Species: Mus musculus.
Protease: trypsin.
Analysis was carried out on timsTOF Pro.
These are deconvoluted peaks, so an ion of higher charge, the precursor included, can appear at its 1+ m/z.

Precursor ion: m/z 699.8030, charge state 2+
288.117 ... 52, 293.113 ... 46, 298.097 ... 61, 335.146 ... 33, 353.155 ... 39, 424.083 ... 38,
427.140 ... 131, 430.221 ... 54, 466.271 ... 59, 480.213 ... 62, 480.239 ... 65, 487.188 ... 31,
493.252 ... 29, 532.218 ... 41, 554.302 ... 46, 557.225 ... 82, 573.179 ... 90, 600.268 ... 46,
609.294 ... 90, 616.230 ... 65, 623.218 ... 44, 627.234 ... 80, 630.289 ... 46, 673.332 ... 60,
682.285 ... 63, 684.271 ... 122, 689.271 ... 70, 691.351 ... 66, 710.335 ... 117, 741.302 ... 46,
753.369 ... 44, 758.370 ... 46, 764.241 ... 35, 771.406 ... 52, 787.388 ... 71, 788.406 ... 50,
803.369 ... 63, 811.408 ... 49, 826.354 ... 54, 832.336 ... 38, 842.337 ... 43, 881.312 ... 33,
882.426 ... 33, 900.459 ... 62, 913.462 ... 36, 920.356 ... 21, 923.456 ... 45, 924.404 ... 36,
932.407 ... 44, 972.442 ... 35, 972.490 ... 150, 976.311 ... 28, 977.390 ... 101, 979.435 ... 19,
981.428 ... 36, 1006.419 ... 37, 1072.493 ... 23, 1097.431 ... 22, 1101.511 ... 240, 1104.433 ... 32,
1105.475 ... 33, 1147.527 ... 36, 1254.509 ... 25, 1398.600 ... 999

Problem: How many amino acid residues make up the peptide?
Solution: 11 residues in total.

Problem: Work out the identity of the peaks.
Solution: 710.335 y6, 1101.511 y9 +EYV, 298.097 b2 +C(cam)H, 427.140 b3 +E, 689.271 b5 +YV, 1398.600 precursor

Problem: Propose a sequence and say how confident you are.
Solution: {"C(cam)HEYVTEGFEK": "near certain"}

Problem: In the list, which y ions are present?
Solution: y6 and y9.

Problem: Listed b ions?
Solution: b2, b3 and b5.